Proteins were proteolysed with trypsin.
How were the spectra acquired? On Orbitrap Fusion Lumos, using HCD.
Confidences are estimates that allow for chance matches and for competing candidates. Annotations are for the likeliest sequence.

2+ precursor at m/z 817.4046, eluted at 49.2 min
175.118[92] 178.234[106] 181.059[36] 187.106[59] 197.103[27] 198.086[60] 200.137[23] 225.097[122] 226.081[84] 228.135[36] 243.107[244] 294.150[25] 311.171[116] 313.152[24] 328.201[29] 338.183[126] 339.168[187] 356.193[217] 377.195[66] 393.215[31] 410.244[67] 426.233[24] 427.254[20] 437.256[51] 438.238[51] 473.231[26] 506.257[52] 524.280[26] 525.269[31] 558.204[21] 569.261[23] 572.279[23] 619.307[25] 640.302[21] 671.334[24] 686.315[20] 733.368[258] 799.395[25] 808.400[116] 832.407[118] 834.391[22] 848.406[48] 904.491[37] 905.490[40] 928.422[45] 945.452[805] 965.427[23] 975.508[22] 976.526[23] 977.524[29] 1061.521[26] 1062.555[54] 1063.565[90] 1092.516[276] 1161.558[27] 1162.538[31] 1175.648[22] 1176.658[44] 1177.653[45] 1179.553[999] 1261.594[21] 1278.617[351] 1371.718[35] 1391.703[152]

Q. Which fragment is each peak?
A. 175.118 = y1, 377.195 = y3, 733.368 = y6, 848.406 = y7, 945.452 = y8, 473.231 = y8++, 1092.516 = y9, 1179.553 = y10, 1278.617 = y11, 1391.703 = y12, 243.107 = b2, 356.193 = b3, 928.422 = y8-NH3, 1161.558 = y10-H2O, 1162.538 = y10-NH3, 1261.594 = y11-NH3, 225.097 = b2-H2O, 226.081 = b2-NH3, 338.183 = b3-H2O, 339.168 = b3-NH3, 437.256 = b4-H2O, 438.238 = b4-NH3, 524.280 = b5-H2O, 525.269 = b5-NH3, 328.201 = a3, 808.400 = precursor-H2O++, 228.135 = internal-NL, 569.261 = internal-PDNLE

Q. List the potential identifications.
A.
* QNLVSFPDNLEAMR [0.99]

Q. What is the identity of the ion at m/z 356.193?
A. m/z 356.193 is b3: the first 3 residues (QNL), charge 1+.

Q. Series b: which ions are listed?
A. b2 and b3.

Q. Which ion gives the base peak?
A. Peak m/z 1179.553 -> y10: the last 10 residues (SFPDNLEAMR), charge 1+.